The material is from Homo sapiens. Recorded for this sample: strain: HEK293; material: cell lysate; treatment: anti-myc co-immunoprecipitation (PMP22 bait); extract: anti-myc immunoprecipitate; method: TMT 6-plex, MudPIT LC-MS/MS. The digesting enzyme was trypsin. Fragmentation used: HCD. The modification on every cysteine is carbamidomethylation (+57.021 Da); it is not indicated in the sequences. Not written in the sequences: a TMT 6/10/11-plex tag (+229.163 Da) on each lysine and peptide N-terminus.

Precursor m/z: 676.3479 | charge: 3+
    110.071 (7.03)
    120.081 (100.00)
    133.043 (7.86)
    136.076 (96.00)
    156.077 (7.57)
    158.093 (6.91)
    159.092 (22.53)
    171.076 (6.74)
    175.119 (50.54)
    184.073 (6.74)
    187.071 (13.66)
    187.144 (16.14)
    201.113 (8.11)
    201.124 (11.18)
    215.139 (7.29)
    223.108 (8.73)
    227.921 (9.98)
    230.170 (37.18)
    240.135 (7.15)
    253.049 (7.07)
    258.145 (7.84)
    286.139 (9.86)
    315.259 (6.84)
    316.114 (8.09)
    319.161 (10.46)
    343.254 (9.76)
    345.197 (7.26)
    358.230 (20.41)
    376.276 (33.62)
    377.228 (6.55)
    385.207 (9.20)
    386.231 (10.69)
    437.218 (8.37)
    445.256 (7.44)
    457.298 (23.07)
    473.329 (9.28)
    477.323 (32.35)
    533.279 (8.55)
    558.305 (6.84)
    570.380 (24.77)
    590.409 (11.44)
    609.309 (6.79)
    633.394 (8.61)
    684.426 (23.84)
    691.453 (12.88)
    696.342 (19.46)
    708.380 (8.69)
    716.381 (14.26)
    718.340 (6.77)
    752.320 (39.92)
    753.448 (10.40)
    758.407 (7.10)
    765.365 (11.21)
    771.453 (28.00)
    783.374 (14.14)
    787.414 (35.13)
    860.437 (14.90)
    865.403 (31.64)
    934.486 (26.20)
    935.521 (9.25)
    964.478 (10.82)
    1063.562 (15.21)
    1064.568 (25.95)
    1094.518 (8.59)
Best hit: QVLNSYEVLGEEFDR [high, 99%]
Mods: only the fixed ones | Formula: C87[13C]4H140N21[15N]O30 | Calculated monoisotopic mass: 2026.0210 Da | Explained intensity: 50% | From protein: HAUS augmin-like complex subunit 4 (HAUS4, Q9H6D7)
Fragment matches: {"120.08": "immonium F", "136.08": "immonium Y", "158.09": "y1-17", "175.12": "y1", "187.07": "int GE", "230.17": "tag ion", "316.11": "int GEE", "358.23": "b1", "437.22": "y3", "457.30": "b2", "570.38": "b3", "684.43": "b4", "752.32": "y6", "753.45": "b5-18", "771.45": "b5", "865.40": "y7", "964.48": "y8", "1063.56": "b7"}